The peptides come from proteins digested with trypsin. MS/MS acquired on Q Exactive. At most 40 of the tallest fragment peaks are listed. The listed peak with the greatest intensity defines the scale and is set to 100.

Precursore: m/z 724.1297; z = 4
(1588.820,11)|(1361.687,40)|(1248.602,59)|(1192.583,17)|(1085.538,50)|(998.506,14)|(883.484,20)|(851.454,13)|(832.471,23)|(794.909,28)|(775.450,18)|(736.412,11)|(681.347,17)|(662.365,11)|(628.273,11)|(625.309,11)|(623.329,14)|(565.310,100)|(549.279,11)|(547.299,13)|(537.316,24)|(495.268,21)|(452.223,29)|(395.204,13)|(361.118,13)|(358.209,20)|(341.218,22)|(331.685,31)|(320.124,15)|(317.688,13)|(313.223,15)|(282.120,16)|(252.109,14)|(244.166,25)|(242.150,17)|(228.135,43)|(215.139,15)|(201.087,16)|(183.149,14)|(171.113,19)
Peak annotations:
| m/z | ion |
|---|---|
| 171.113 | int. LG |
| 201.087 | int. AE |
| 228.135 | int. GAV |
| 242.150 | int. LQ |
| 244.166 | y2 |
| 252.109 | int. HN |
| 282.120 | b3 |
| 331.685 | b7++ |
| 341.218 | int. IGAV |
| 358.209 | y3 |
| 361.118 | int. C(cam)AE |
| 395.204 | b4 |
| 452.223 | b5 |
| 495.268 | y4 |
| 537.316 | a6 |
| 547.299 | b6-H2O |
| 565.310 | b6 |
| 623.329 | y5 |
| 628.273 | int. PLGC(cam)AE |
| 662.365 | b7 |
| 681.347 | y11++ |
| 736.412 | y6 |
| 775.450 | b8 |
| 794.909 | y14++ |
| 832.471 | b9 |
| 851.454 | y15++ |
| 883.484 | y7 |
| 998.506 | y8 |
| 1085.538 | y9 |
| 1192.583 | b12 |
| 1248.602 | y10 |
| 1361.687 | y11 |
| 1588.820 | y14 |
Proposed peptide: SGHLGLPLGC(cam)AEIGAVLYSDFLQHNPK 99%
Mods: carbamidomethylation on C10
Monoisotopic mass: 2892.4592 Da
Precursor mass error: +10.5 ppm
Bond coverage: 19 of 26
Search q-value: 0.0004
Observed mass: 2892.490 Da